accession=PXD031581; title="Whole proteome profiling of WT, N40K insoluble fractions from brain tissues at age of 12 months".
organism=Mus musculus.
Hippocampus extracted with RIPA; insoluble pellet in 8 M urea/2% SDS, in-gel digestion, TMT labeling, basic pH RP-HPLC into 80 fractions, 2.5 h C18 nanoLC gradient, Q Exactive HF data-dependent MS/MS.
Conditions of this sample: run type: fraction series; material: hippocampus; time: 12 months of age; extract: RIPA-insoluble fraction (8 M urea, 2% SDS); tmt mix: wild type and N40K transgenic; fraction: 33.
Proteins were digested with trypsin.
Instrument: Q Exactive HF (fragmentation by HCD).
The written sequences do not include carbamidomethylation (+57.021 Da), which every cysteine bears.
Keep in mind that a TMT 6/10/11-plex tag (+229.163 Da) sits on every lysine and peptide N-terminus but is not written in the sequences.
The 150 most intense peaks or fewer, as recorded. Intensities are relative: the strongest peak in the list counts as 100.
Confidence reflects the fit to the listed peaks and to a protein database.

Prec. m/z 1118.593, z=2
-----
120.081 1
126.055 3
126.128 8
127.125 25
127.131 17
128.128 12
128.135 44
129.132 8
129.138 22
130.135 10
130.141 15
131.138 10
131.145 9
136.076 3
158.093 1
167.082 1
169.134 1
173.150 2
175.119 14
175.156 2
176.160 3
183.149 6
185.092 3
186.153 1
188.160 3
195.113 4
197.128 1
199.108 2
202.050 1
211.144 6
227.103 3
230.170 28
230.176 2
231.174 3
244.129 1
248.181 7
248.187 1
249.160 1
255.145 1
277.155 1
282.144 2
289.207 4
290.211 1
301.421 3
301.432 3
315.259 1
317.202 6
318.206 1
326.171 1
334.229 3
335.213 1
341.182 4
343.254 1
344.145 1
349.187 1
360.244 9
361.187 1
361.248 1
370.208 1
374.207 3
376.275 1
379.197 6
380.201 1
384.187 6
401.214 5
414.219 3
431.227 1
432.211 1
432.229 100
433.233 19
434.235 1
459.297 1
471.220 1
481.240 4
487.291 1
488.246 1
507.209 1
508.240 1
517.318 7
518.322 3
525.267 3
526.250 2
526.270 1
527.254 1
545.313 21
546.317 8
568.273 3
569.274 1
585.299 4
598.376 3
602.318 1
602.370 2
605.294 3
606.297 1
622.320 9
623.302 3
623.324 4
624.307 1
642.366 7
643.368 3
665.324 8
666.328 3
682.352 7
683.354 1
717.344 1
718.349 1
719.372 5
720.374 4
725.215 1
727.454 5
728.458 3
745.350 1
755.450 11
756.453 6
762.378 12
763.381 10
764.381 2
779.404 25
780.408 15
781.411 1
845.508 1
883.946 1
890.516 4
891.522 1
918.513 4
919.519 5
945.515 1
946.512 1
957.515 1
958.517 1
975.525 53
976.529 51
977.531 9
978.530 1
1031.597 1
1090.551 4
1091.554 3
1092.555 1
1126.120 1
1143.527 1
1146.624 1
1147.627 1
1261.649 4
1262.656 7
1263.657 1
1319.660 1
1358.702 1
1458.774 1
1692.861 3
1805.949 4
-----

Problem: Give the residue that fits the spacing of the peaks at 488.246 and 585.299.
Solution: gap=97.053; residue=proline (P); residue mass=97.053

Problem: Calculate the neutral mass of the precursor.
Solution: (m/z − 1.00728) × 2 = 2235.171 Da.

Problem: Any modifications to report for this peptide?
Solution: Negative.

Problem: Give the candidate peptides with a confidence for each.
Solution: SDLPLYLDDPVPPPSPER
Certainty: 0.99

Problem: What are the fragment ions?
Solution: b2 = 432.229; y9 = 975.525; y9 13C = 976.529; tag reporter = 128.135; tag ion = 230.170; tag reporter = 127.125; y7 = 779.404; tag reporter = 129.138; b3 = 545.313; b2 13C = 433.233; tag reporter = 127.131; tag reporter = 130.141; y7 13C = 780.408; y1 = 175.119; tag reporter = 128.128; y7-NH3 = 762.378; b5 = 755.450; tag reporter = 130.135; y7-NH3 13C = 763.381; tag reporter = 131.138; y9 13C2 = 977.531; tag reporter = 131.145; tag reporter = 129.132; tag reporter = 126.128; y6-NH3 = 665.324; b3 13C = 546.317; a3 = 517.318; y6 = 682.352; b4 = 642.366; y3-NH3 = 384.187; b1 = 317.202; internal-LP = 211.144; b5 13C = 756.453; internal-PPPS = 379.197; internal-LP-CO = 183.149; a5 = 727.454; y3 = 401.214; y5 = 585.299; a6 = 890.516; b9 = 1261.649; b6 = 918.513; y10 = 1090.551; internal-PP = 195.113; a1 = 289.207; y6-NH3 13C = 666.328; a5 13C = 728.458; internal-PLY = 374.207; y10 13C = 1091.554; y5-NH3 = 568.273; internal-PE = 227.103; b2-H2O = 414.219; a3 13C = 518.322; imm(Y) = 136.076; b4 13C = 643.368; internal-PS = 185.092; internal-PPPSPE = 605.294; tag ion 13C = 231.174; internal-PE-CO = 199.108; y7-NH3 13C2 = 764.381; internal-PPS = 282.144; internal-PPSPE = 508.240; internal-PLYLD = 602.318; b8 = 1146.624; b8 13C = 1147.627; internal-PPPSPE 13C = 606.297; y6 13C = 683.354; internal-PV-CO = 169.134; y9-H2O = 957.515; y7 13C2 = 781.411; internal-LY = 277.155; internal-YLDD = 507.209; b7 = 1031.597; internal-PLYLDD = 717.344; internal-LY-CO = 249.160; y9 13C3 = 978.530; y4 = 488.246; y10 13C2 = 1092.555; internal-DLP = 326.171; b10 = 1358.702; y5-NH3 13C = 569.274; a6 13C = 891.522; b2 13C2 = 434.235; internal-PV = 197.128; internal-PPPS 13C = 380.201; internal-LDD = 344.145; b1 13C = 318.206; internal-LPLY = 487.291; a1 13C = 290.211; y1-NH3 = 158.093; y9-H2O 13C = 958.517; y4-NH3 = 471.220; internal-PS-H2O = 167.082

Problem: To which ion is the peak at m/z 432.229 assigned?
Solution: That's b2 at m/z 432.229, in other words the first 2 residues (SD), charge 1+.